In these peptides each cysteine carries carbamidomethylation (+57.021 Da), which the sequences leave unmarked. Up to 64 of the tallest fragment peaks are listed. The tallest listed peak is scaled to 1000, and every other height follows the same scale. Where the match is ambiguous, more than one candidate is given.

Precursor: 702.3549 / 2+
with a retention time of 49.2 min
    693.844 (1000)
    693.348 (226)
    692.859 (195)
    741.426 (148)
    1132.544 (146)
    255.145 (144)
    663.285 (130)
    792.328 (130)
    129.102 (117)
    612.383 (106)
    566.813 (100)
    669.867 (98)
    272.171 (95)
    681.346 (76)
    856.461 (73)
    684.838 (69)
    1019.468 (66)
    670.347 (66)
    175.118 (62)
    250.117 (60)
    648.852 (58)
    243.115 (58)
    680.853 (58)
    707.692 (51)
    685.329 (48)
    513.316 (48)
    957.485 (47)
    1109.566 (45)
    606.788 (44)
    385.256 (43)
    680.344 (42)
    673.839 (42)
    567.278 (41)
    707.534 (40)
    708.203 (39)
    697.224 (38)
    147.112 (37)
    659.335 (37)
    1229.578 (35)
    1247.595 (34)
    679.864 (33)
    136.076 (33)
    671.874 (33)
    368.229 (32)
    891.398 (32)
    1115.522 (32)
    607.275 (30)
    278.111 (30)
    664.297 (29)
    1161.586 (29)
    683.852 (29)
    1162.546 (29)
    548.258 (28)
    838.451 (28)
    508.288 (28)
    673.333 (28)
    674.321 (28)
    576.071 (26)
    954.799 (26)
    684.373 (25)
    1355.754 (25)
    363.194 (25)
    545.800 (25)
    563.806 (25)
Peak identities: 175.118 y1 +R, 272.171 y2 +P, 385.256 y3 +L, 513.316 y4 +Q, 612.383 y5 +V, 741.426 y6 +E, 856.461 y7 +D, 563.806 y9^2 +NR, 278.111 b2 +NY, 548.258 b4 +NR, 663.285 b5 +D, 792.328 b6 +E, 891.398 b7 +V, 1019.468 b8 +Q, 1132.544 b9 +L, 1229.578 b10 +P, 255.145 y2-NH3, 368.229 y3-NH3, 838.451 y7-H2O, 1109.566 y9-NH3, 1115.522 b9-NH3, 606.788 b10-NH3^2, 250.117 a2, 693.348 p-H2O^2, 693.844 p-NH3^2, 136.076 immonium Y
Proposed sequence: NYNRDEVQLPR, confident
Modifications: none
Theoretical neutral mass: 1402.6953 Da
Order not shown by the fragments: N1-Y2, N3-R4

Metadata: Sample details: run type: standard. Frag. method: HCD. No biological sample was used; the peptides were synthesised.